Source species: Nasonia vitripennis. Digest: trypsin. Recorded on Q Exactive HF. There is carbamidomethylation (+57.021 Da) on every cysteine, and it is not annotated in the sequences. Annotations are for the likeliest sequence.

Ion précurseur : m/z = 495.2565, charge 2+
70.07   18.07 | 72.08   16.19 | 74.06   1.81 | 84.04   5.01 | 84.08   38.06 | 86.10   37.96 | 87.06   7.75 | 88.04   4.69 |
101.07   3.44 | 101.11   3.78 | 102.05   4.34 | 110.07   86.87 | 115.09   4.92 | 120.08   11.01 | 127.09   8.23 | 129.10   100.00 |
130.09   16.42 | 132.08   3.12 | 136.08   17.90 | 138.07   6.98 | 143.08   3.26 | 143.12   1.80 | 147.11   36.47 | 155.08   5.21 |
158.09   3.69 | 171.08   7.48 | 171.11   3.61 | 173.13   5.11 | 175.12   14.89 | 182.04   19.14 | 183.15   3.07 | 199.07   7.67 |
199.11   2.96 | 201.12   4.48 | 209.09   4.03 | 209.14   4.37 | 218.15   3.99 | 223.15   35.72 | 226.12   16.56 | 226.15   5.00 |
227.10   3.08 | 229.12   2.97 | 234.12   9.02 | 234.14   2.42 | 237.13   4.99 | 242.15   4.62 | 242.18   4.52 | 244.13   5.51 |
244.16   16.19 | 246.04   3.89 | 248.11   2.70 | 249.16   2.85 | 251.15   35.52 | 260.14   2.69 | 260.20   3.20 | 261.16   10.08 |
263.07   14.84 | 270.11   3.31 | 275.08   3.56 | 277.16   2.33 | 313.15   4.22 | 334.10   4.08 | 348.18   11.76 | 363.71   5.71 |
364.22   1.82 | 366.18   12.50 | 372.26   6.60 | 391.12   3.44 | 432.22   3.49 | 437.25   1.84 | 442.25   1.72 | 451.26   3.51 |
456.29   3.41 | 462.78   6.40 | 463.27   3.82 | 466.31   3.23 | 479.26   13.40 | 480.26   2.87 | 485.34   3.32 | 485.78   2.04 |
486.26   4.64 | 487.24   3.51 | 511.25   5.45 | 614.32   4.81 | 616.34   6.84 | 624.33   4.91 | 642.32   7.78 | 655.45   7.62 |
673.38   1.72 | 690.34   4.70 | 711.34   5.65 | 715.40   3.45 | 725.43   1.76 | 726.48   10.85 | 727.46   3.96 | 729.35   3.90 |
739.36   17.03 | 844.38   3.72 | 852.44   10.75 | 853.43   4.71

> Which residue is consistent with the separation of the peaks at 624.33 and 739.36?
The gap comes to 115.03. The residue that fits is aspartate (D), residue mass 115.03.

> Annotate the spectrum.
- 147.11: y1
- 261.16: y2
- 511.25: y4
- 624.33: y5
- 739.36: y6
- 852.44: y7
- 251.15: b2
- 366.18: b3
- 479.26: b4
- 642.32: b5
- 729.35: b6
- 129.10: y1-H2O
- 130.09: y1-NH3
- 244.13: y2-NH3
- 711.34: b6-H2O
- 223.15: a2
- 84.08: Imm-K-NH3
- 86.10: Imm-L/I
- 87.06: Imm-N
- 88.04: Imm-D
- 101.11: Imm-K
- 110.07: Imm-H
- 136.08: Imm-Y

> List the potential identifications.
HLDLYSNK (very high, 99%)

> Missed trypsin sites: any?
No missed sites.